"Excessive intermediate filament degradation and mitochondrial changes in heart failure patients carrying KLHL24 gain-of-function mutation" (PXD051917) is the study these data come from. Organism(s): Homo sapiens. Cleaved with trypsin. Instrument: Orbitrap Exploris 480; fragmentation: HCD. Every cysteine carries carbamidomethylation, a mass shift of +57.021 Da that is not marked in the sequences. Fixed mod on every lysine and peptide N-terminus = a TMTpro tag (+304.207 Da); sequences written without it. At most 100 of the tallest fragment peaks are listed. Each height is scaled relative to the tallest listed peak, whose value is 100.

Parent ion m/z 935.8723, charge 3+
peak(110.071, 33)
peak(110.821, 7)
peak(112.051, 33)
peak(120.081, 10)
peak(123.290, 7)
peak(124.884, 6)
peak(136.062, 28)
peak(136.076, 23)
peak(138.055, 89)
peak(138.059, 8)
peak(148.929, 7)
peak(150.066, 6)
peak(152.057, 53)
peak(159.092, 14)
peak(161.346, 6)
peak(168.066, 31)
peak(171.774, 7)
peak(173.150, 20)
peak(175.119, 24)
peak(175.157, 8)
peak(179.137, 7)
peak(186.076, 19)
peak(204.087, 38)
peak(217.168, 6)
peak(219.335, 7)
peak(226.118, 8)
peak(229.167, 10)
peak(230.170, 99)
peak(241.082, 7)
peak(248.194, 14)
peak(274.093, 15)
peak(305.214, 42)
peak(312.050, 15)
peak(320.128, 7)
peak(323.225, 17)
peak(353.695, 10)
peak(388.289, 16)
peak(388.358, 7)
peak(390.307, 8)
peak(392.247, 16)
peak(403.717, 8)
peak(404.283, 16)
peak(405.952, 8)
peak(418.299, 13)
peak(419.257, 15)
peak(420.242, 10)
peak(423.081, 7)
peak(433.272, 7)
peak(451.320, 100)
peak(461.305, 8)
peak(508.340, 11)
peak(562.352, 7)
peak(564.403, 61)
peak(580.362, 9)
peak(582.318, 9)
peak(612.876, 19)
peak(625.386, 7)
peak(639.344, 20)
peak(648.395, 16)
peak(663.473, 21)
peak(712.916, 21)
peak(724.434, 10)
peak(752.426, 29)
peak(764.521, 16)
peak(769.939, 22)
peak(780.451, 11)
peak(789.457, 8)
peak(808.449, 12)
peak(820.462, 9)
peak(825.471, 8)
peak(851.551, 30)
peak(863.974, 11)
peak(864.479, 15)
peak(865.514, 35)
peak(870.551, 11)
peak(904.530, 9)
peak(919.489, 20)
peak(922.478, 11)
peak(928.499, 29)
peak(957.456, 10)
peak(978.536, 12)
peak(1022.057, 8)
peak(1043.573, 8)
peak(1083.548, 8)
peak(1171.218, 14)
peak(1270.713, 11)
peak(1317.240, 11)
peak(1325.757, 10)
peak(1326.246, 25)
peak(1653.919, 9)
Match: SSLKAEAENTSEVSTVLK (confidence 0.99)
PTMs: only the fixed ones | Monoisotopic mass: 2804.5953 Da | Precursor mass error: -0.1 ppm | Intensity explained: 28% | Cleavages seen: 13 of 17 | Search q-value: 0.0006 | Source protein: Serine/threonine-protein kinase N1 (PKN1, Q16512) | Position in protein: 379-396
Ions assigned: 451.320 [y1], 564.403 [y2], 663.473 [y3], 764.521 [y4], 851.551 [y5], 392.247 [b1], 612.876 [b6++], 648.395 [b7++], 712.916 [b8++], 769.939 [b9++], 820.462 [b10++], 863.974 [b11++], 928.499 [b12++], 919.489 [b12-H2O++], 305.214 [tag ion], 864.479 [b11++ isotope]